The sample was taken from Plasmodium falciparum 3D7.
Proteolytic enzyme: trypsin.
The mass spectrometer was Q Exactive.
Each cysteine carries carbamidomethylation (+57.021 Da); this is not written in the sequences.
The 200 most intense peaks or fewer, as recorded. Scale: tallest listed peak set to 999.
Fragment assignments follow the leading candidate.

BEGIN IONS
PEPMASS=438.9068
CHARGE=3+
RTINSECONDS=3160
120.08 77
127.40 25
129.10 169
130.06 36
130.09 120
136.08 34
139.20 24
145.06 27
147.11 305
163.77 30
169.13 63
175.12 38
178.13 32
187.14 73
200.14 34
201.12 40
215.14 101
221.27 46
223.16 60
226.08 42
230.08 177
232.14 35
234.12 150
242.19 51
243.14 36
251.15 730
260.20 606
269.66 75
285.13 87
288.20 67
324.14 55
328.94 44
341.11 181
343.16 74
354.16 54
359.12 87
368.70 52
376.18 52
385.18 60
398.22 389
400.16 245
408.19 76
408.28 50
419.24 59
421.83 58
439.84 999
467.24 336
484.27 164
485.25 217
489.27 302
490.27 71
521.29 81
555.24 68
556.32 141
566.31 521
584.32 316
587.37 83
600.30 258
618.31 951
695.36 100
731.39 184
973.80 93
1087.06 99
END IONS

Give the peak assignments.
618.31 [y5] | 251.15 [b2] | 260.20 [y2] | 566.31 [b5-18] | 398.22 [b3] | 467.24 [b4-18] | 584.32 [b5] | 147.11 [y1] | 600.30 [y5-18] | 485.25 [b4] | 731.39 [y6] | 341.11 [internal-END-18] | 230.08 [internal-ND] | 129.10 [y1-18] | 234.12 [b4-18^2+] | 556.32 [a5] | 130.09 [y1-17] | 359.12 [internal-END] | 285.13 [internal-HF] | 120.08 [imm F] | 343.16 [internal-NDL] | 223.16 [a2] | 242.19 [y2-18]

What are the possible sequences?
{"LHFSVLENDLK": "confident"}